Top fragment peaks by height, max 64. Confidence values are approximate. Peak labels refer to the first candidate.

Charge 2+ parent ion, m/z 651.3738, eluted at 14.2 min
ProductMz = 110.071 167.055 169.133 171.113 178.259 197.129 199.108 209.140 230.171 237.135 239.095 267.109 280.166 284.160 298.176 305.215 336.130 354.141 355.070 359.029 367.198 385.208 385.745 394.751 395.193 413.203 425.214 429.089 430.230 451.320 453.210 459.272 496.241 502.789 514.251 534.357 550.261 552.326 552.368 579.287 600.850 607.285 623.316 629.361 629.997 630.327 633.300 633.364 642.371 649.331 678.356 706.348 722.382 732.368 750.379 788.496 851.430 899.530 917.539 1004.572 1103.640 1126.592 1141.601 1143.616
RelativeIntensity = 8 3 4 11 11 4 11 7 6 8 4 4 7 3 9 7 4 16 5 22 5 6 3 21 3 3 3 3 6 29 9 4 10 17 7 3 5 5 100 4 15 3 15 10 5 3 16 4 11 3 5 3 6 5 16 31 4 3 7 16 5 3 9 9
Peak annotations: y(1) (451.32) | y(2) (552.37) | y(4) (788.50) | y(4)(2+) (394.75) | y(5) (917.54) | y(5)(2+) (459.27) | y(6) (1004.57) | y(6)(2+) (502.79) | y(7) (1103.64) | y(7)(2+) (552.33) | y(8)(2+) (600.85) | b(2) (199.11) | b(3) (298.18) | b(4) (385.21) | b(5) (514.25) | b(7) (750.38) | b(8) (851.43) | y(2)-H2O (534.36) | y(4)-H2O(2+) (385.75) | y(5)-H2O (899.53) | b(3)-H2O (280.17) | b(4)-H2O (367.20) | b(5)-H2O (496.24) | b(6)-H2O (633.30) | b(7)-H2O (732.37) | a(2) (171.11) | a(7) (722.38) | p-H2O(2+) (642.37) | internal PV-CO (169.13) | internal PV (197.13) | internal HV-CO (209.14) | internal HV (237.14) | internal EH (267.11) | internal PVS (284.16) | internal SEH-H2O (336.13) | internal SEH (354.14) | internal PVSE (413.20) | internal VSEH (453.21) | internal PVSEH (550.26) | internal PVSEHV (649.33) | imm(H) (110.07) | cleaved tag (305.22)
Call: TPVSEHVTK[TMTpro]
Confidence: 99%
Close rivals: none
Modifications: a TMTpro tag on K9
Monoisotopic mass: 1300.7312 Da
Precursor error: +1.5 ppm
Intensity explained: 77%
Bonds covered: 7 of 8
Observed mass: 1300.733 Da
Stretches of unproven order: H6-V7

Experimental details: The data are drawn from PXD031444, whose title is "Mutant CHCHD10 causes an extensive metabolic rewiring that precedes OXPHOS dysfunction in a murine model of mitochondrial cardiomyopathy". The biological material was derived from Mus musculus. Experimental condition: material: heart. Cleaved with trypsin. Mass spectrometer Orbitrap Fusion Lumos, fragmentation HCD.